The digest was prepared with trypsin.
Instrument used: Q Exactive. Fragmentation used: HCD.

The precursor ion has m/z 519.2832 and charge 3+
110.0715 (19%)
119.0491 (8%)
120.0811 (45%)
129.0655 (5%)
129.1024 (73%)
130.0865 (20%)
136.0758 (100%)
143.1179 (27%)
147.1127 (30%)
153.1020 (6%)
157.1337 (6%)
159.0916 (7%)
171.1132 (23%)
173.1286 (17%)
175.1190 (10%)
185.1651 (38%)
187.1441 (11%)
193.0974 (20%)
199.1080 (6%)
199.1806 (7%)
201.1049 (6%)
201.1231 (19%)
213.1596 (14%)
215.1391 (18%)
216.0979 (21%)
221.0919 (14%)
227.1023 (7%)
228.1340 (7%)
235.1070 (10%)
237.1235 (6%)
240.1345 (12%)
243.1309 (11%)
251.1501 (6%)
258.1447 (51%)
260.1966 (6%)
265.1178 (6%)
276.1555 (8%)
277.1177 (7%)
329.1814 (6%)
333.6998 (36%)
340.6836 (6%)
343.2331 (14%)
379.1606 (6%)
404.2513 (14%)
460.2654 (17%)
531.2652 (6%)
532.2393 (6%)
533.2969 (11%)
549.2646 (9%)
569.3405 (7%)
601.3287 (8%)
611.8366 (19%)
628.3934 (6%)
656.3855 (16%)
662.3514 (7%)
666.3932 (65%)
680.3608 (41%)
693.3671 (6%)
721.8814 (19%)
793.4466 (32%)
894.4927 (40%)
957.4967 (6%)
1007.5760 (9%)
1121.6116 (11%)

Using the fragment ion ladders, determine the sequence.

With m/z 519.2832 and charge 3+, the precursor has a neutral mass of 1554.828 Da.

y series, C-terminal residue first, counted from water plus a proton (19.018):
y1 147.1127: +128.0949 = K
y2 276.1555: +129.0428 = E
y3 404.2513: +128.0958 = K
y4 533.2969: +129.0456 = E
y5 680.3608: +147.0639 = F
y6 793.4466: +113.0858 = L/I
y7 894.4927: +101.0461 = T
y8 1007.5760: +113.0833 = L/I
y9 1121.6116: +114.0356 = N
Mass difference, last y ion to MH+: 434.22 = an unresolved gap

We read the b series from the N-terminus, starting from a proton (1.007):
b2 171.1132: +170.1059 = a gap consistent with A + V, or G + L/I
b(n) 549.2646: +378.1514 = an unresolved gap
b(n) 662.3514: +113.0868 = L/I

Between the cleavages of b 171.1132 and y 1121.6116, by the precursor mass: 264.12 = a gap consistent with T + Y

Sequence with mass gaps: {170.1059}{264.12}NLTLFEKEK. Read L as L or I.

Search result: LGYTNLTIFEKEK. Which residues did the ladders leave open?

170.1059 Da is LG, whose residues add up to 170.106.
264.12 Da is YT, whose residues add up to 264.111.
The whole peptide comes to 1554.829 Da, against 1554.828 measured.

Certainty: 99%
Matched peaks: imm Y (136.08), y1-H2O (129.10), y2-H2O (258.14), imm F (120.08), y5 (680.36), y7 (894.49), y6 (793.45), y1 (147.11), a2 (143.12), b2 (171.11), internal-TN (216.10), y1-NH3 (130.09), internal-GY-CO (193.10), y10(2+) (611.84), y12(2+) (721.88), internal-LT (215.14), y3 (404.25), internal-GY (221.09), internal-LT-CO (187.14), y9 (1121.61), y4 (533.30), b5 (549.26), y8 (1007.58), y2 (276.16), internal-FE (277.12), b6 (662.35), internal-NL (228.13), internal-YT (265.12), internal-YT-CO (237.12), y11(2+) (693.37), b2-H2O (153.10), internal-TNL (329.18), y5(2+) (340.68), internal-YTN (379.16), b5-NH3 (532.24)